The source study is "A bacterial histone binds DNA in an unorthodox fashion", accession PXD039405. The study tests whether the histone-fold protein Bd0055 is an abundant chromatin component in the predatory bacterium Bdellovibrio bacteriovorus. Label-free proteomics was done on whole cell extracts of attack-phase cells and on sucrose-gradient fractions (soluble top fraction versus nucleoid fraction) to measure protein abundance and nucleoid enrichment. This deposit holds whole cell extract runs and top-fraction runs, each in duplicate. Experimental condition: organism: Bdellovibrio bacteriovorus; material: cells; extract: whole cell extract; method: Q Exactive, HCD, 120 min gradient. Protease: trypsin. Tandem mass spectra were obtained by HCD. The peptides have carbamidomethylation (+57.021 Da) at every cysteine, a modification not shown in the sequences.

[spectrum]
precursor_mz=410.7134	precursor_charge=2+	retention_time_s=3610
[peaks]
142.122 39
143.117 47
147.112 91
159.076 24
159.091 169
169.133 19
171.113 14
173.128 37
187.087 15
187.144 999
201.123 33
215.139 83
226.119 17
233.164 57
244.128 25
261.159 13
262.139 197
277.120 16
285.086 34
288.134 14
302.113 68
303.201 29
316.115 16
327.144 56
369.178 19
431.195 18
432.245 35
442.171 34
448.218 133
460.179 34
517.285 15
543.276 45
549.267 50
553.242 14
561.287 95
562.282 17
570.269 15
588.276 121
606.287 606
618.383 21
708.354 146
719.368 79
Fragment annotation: 147.112 = y1, 262.139 = y2, 448.218 = y3, 549.267 = y4, 606.287 = y5, 719.368 = y6, 215.139 = b2, 244.128 = y2-H2O, 431.195 = y3-NH3, 588.276 = y5-H2O, 187.144 = a2, 143.117 = int LG-CO, 159.076 = int GT, 171.113 = int LG, 288.134 = int TW, 302.113 = int WD, 460.179 = int GTWD, 159.091 = imm(W)
Interpretation: TLGTWDK (confident, 99%)
Mods: none; Precursor mass error: -0.5 ppm; Bond coverage: 6 of 6; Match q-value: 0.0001; From protein: Cytosol aminopeptidase (pepA, Q6MK58); Location: 174-180
Probable co-eluting peptide: LFEEGVK [z=2] - 261.159 = b2, 303.201 = y3, 432.245 = y4, 561.287 = y5, 708.354 = y6